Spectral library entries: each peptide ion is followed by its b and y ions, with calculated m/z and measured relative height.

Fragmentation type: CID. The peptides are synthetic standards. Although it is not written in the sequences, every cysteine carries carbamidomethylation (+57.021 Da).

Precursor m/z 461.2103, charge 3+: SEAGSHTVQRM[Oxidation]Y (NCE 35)
182.081, 0.09% = y(1)
217.082, 12.65% = b(2)
243.112, 0.06% = y(3)++
285.119, 0.09% = b(6)++
288.119, 1.68% = b(3)
307.142, 0.12% = y(4)++
329.117, 0.08% = y(2)
335.643, 0.20% = b(7)++
345.140, 0.13% = b(4)
356.676, 0.05% = y(5)++
385.177, 0.60% = b(8)++
407.200, 0.30% = y(6)++
432.173, 0.11% = b(5)
449.207, 4.86% = b(9)++
475.729, 0.37% = y(7)++
485.218, 0.18% = y(3)
519.245, 0.97% = y(8)++
527.257, 0.05% = b(10)++
547.756, 13.23% = y(9)++
569.231, 0.07% = b(6)
583.275, 100.00% = y(10)++
600.775, 0.30% = b(11)++
613.276, 1.62% = y(4)
647.796, 1.73% = y(11)++
670.279, 0.07% = b(7)
712.345, 0.42% = y(5)
769.348, 0.03% = b(8)
813.392, 0.29% = y(6)

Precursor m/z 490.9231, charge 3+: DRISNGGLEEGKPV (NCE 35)
172.121, 0.14% = y(3)++
193.113, 0.14% = b(3)++
215.139, 29.81% = y(2)
265.153, 2.30% = y(5)++
272.135, 1.36% = b(2)
322.162, 1.13% = b(6)++
329.674, 17.79% = y(6)++
343.234, 4.48% = y(3)
350.672, 4.34% = b(7)++
385.219, 3.82% = b(3)
386.216, 9.01% = y(7)++
400.255, 32.81% = y(4)
407.214, 29.83% = b(8)++
443.237, 3.78% = y(9)++
471.736, 37.67% = b(9)++
472.251, 18.68% = b(4)
500.259, 1.14% = y(10)++
529.298, 31.84% = y(5)
536.257, 37.92% = b(10)++
543.775, 0.86% = y(11)++
564.768, 7.36% = b(11)++
586.294, 4.61% = b(5)
600.317, 2.93% = y(12)++
628.815, 100.00% = b(12)++
643.316, 2.20% = b(6)
658.341, 36.91% = y(6)
677.341, 11.03% = b(13)++
678.367, 4.83% = y(13)++
700.337, 15.01% = b(7)
771.425, 1.86% = y(7)
813.421, 21.40% = b(8)
828.446, 0.55% = y(8)
942.464, 3.17% = b(9)
1071.506, 0.73% = b(10)
1128.528, 0.94% = b(11)
1256.623, 0.07% = b(12)

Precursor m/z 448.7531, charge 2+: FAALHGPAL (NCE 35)
132.102, 3.72% = y(1)
203.139, 2.58% = y(2)
219.113, 35.08% = b(2)
270.650, 0.03% = b(5)++
290.150, 9.41% = b(3)
299.161, 0.28% = b(6)++
300.192, 2.49% = y(3)
304.182, 0.25% = y(6)++
339.700, 9.56% = y(7)++
347.687, 4.82% = b(7)++
357.213, 9.21% = y(4)
375.219, 5.40% = y(8)++
383.206, 32.79% = b(8)++
403.234, 2.79% = b(4)
494.272, 11.91% = y(5)
540.293, 10.03% = b(5)
597.314, 3.52% = b(6)
607.356, 17.48% = y(6)
678.393, 100.00% = y(7)
694.367, 6.75% = b(7)
749.430, 12.79% = y(8)
765.404, 30.05% = b(8)

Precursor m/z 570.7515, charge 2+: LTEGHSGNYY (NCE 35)
182.081, 27.66% = y(1)
215.139, 15.34% = b(2)
341.661, 0.48% = b(7)++
344.182, 1.50% = b(3)
345.145, 28.64% = y(2)
398.683, 1.80% = b(8)++
401.203, 1.71% = b(4)
459.187, 1.25% = y(3)
463.686, 6.49% = y(8)++
480.215, 58.15% = b(9)++
514.209, 9.41% = y(9)++
516.209, 0.81% = y(4)
538.262, 13.00% = b(5)
603.241, 5.64% = y(5)
625.294, 5.10% = b(6)
682.315, 4.14% = b(7)
740.300, 1.93% = y(6)
796.358, 39.31% = b(8)
797.321, 30.27% = y(7)
926.364, 52.73% = y(8)
959.422, 100.00% = b(9)
1027.412, 9.33% = y(9)

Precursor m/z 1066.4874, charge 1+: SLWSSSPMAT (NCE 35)
322.143, 0.17% = y(3)
387.203, 7.17% = b(3)
419.196, 62.84% = y(4)
474.235, 9.41% = b(4)
506.228, 17.58% = y(5)
561.267, 8.18% = b(5)
593.260, 5.70% = y(6)
648.299, 22.97% = b(6)
680.292, 14.38% = y(7)
745.352, 3.73% = b(7)
866.371, 42.36% = y(8)
876.392, 19.84% = b(8)
947.429, 100.00% = b(9)
979.455, 0.18% = y(9)

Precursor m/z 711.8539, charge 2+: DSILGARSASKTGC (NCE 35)
203.066, 0.61% = b(2)
236.070, 6.55% = y(2)
316.150, 12.45% = b(3)
337.118, 21.28% = y(3)
357.201, 1.75% = b(7)++
429.234, 4.42% = b(4)
433.711, 1.82% = y(8)++
465.213, 17.14% = y(4)
469.230, 3.73% = y(9)++
486.256, 2.65% = b(5)
497.740, 18.10% = y(10)++
543.799, 3.33% = b(11)++
552.245, 24.06% = y(5)
554.282, 49.95% = y(11)++
557.293, 3.84% = b(6)
594.323, 58.11% = b(12)++
610.824, 15.10% = y(12)++
622.833, 29.47% = b(13)++
623.282, 33.37% = y(6)
654.340, 100.00% = y(13)++
710.314, 0.05% = y(7)
713.394, 2.68% = b(7)
800.426, 10.24% = b(8)
866.415, 16.74% = y(8)
871.463, 44.53% = b(9)
937.452, 15.65% = y(9)
958.495, 33.42% = b(10)
994.473, 75.93% = y(10)
1086.590, 92.68% = b(11)
1107.557, 29.83% = y(11)
1187.638, 5.33% = b(12)
1220.642, 1.39% = y(12)
1244.659, 8.80% = b(13)
1307.674, 0.28% = y(13)

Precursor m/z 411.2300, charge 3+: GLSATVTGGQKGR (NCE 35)
171.113, 8.66% = b(2)
175.119, 0.11% = y(1)
180.621, 0.09% = y(3)++
232.140, 0.16% = y(2)
244.651, 0.09% = y(4)++
258.145, 1.75% = b(3)
273.161, 0.23% = y(5)++
301.672, 1.13% = y(6)++
329.182, 1.15% = b(4)
352.196, 3.04% = y(7)++
360.235, 2.26% = y(3)
401.730, 5.52% = y(8)++
430.230, 1.32% = b(5)
452.254, 15.05% = y(9)++
487.773, 9.01% = y(10)++
488.294, 9.01% = y(4)
529.285, 0.54% = b(12)++
529.298, 0.54% = b(6)
531.289, 100.00% = y(11)++
545.315, 0.13% = y(5)
587.831, 0.09% = y(12)++
602.337, 0.11% = y(6)
630.346, 0.29% = b(7)
687.367, 0.07% = b(8)
703.385, 0.09% = y(7)
744.389, 0.01% = b(9)

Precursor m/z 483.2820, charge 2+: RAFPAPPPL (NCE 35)
228.146, 0.56% = b(2)
229.155, 2.70% = y(2)
236.637, 0.07% = b(4)++
272.156, 0.32% = b(5)++
320.682, 17.90% = b(6)++
326.207, 19.25% = y(3)
369.208, 16.08% = b(7)++
375.214, 7.29% = b(3)
417.735, 11.25% = b(8)++
423.260, 94.97% = y(4)
472.267, 0.30% = b(4)
494.297, 0.38% = y(5)
543.304, 100.00% = b(5)
591.350, 6.59% = y(6)
640.357, 16.64% = b(6)
737.409, 1.79% = b(7)
738.419, 1.37% = y(7)
834.462, 0.05% = b(8)

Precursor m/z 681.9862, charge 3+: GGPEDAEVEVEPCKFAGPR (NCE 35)
212.103, 0.35% = b(3)
272.172, 1.28% = y(2)
274.153, 0.39% = y(5)++
329.193, 0.91% = y(3)
338.200, 0.53% = y(6)++
341.146, 4.17% = b(4)
400.230, 1.99% = y(4)
418.216, 0.93% = y(7)++
456.173, 10.83% = b(5)
466.742, 20.08% = y(8)++
527.210, 6.21% = b(6)
531.263, 9.89% = y(9)++
547.299, 2.14% = y(5)
580.798, 19.70% = y(10)++
645.319, 42.46% = y(11)++
656.252, 8.42% = b(7)
675.394, 4.74% = y(6)
694.853, 35.98% = y(12)++
749.330, 0.76% = b(14)++
755.321, 6.86% = b(8)
759.375, 56.22% = y(13)++
794.893, 63.94% = y(14)++
822.864, 2.07% = b(15)++
835.424, 0.90% = y(7)
852.406, 100.00% = y(15)++
858.383, 2.95% = b(16)++
884.363, 6.72% = b(9)
886.893, 10.02% = b(17)++
916.928, 27.78% = y(16)++
932.477, 5.00% = y(8)
965.454, 18.84% = y(17)++
983.432, 3.54% = b(10)
1061.520, 1.45% = y(9)
1112.474, 4.96% = b(11)
1160.588, 0.52% = y(10)
1209.527, 0.42% = b(12)

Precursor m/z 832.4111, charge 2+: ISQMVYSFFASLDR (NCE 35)
290.146, 2.93% = y(2)
329.182, 5.28% = b(3)
403.230, 5.83% = y(3)
428.222, 5.36% = y(7)++
460.222, 5.71% = b(4)
471.738, 0.12% = y(8)++
490.262, 29.27% = y(4)
553.269, 0.48% = y(9)++
559.291, 19.69% = b(5)
561.299, 22.19% = y(5)
602.803, 0.29% = y(10)++
668.324, 0.34% = y(11)++
708.367, 33.13% = y(6)
722.354, 13.35% = b(6)
732.353, 11.49% = y(12)++
775.869, 6.36% = y(13)++
809.386, 4.47% = b(7)
855.436, 27.66% = y(7)
942.468, 55.22% = y(8)
956.455, 7.98% = b(8)
1103.523, 8.06% = b(9)
1105.531, 100.00% = y(9)
1174.560, 13.90% = b(10)
1204.600, 25.73% = y(10)
1261.592, 2.56% = b(11)
1335.640, 12.89% = y(11)
1374.676, 1.37% = b(12)
1463.699, 0.69% = y(12)
1489.703, 2.01% = b(13)
1550.731, 0.51% = y(13)

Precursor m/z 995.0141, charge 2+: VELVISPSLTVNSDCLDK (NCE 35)
342.202, 9.90% = b(3)
375.224, 0.34% = y(3)
441.271, 15.38% = b(4)
526.240, 3.87% = y(9)++
535.254, 2.65% = y(4)
554.355, 17.97% = b(5)
626.298, 1.55% = y(11)++
641.387, 11.77% = b(6)
650.281, 2.66% = y(5)
674.824, 5.00% = y(12)++
718.340, 6.68% = y(13)++
737.313, 6.78% = y(6)
738.440, 2.58% = b(7)
774.882, 5.62% = y(14)++
824.417, 9.12% = y(15)++
825.472, 4.22% = b(8)
851.356, 17.76% = y(7)
880.959, 13.87% = y(16)++
938.556, 9.59% = b(9)
950.425, 8.64% = y(8)
1039.603, 3.38% = b(10)
1051.472, 23.83% = y(9)
1138.672, 3.88% = b(11)
1164.557, 3.67% = y(10)
1251.589, 5.75% = y(11)
1252.715, 5.09% = b(12)
1339.747, 2.68% = b(13)
1348.641, 100.00% = y(12)
1435.673, 93.60% = y(13)
1454.774, 1.45% = b(14)
1548.757, 29.05% = y(14)
1614.804, 0.84% = b(15)
1647.826, 2.87% = y(15)
1727.888, 0.89% = b(16)
1760.910, 0.37% = y(16)
1842.915, 2.05% = b(17)

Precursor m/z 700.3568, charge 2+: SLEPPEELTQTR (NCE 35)
201.123, 0.45% = b(2)
276.167, 1.05% = y(2)
330.166, 2.17% = b(3)
374.203, 0.14% = y(6)++
404.225, 1.11% = y(3)
427.219, 0.36% = b(4)
438.725, 0.12% = y(7)++
487.251, 1.71% = y(8)++
505.273, 2.21% = y(4)
524.271, 0.22% = b(5)
535.777, 100.00% = y(9)++
600.299, 7.08% = y(10)++
618.357, 1.74% = y(5)
653.314, 0.48% = b(6)
656.841, 0.28% = y(11)++
747.400, 1.11% = y(6)
782.357, 0.77% = b(7)
876.442, 0.32% = y(7)
895.441, 1.20% = b(8)
973.495, 1.83% = y(8)
996.488, 0.50% = b(9)
1070.548, 14.28% = y(9)
1124.547, 0.72% = b(10)
1199.590, 1.14% = y(10)
1225.595, 0.36% = b(11)
1312.674, 0.02% = y(11)